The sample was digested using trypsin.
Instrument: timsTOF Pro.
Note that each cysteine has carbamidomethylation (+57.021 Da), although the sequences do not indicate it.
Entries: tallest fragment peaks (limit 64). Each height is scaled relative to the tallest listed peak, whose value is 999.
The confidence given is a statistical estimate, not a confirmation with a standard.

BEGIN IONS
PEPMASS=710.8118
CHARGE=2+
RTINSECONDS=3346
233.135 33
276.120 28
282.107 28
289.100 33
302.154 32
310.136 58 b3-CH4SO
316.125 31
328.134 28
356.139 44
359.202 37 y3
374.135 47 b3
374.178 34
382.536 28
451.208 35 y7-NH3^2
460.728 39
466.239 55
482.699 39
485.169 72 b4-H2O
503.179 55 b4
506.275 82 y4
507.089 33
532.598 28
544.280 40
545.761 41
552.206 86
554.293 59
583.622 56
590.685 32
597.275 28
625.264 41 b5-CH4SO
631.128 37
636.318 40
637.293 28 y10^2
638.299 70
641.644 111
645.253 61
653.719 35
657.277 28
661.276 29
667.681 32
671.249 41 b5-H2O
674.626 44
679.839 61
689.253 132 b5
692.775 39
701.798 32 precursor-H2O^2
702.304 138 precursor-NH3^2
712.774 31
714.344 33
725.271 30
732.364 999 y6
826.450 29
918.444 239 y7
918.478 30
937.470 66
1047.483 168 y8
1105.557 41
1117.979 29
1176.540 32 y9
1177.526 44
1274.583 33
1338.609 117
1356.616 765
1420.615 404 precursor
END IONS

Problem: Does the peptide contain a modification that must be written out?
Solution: Yes. On the peptide: oxidation on M1.

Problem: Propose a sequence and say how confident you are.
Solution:
  M[Oxidation]PEEWPEFPSR	0.99

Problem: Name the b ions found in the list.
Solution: b3, b4 and b5.